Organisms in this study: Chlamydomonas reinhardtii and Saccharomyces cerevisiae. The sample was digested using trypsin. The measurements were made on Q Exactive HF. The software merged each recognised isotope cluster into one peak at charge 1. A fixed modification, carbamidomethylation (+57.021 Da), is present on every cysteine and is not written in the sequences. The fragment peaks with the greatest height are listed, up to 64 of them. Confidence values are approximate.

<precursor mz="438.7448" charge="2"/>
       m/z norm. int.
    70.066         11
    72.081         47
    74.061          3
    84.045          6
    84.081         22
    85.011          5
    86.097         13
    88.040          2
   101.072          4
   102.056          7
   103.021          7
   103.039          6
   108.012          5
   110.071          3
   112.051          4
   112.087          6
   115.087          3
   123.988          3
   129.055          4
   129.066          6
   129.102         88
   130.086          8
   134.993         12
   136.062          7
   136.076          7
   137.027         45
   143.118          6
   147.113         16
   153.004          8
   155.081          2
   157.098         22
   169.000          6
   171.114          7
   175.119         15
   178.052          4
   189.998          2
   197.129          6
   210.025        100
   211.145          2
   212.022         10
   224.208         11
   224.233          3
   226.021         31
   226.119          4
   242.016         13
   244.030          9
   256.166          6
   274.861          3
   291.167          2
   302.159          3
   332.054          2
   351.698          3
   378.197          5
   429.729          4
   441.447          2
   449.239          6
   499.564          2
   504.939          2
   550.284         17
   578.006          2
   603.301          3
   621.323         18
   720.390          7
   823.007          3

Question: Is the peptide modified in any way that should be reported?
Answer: No reportable modification.

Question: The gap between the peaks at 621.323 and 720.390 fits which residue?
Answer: Gap of 99.067 observed, consistent with residue mass 99.068 for valine (V).

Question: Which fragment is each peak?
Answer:
147.113: y1
291.167: y3
378.197: y4
449.239: y5
550.284: y6
621.323: y7
720.390: y8
157.098: b2
256.166: b3
130.086: y1-NH3
302.159: y7-H2O^2
129.102: a2
72.081: imm(V)
74.061: imm(T)
84.081: imm(K-NH3)

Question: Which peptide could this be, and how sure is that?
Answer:
- GVVATASGSK (99%)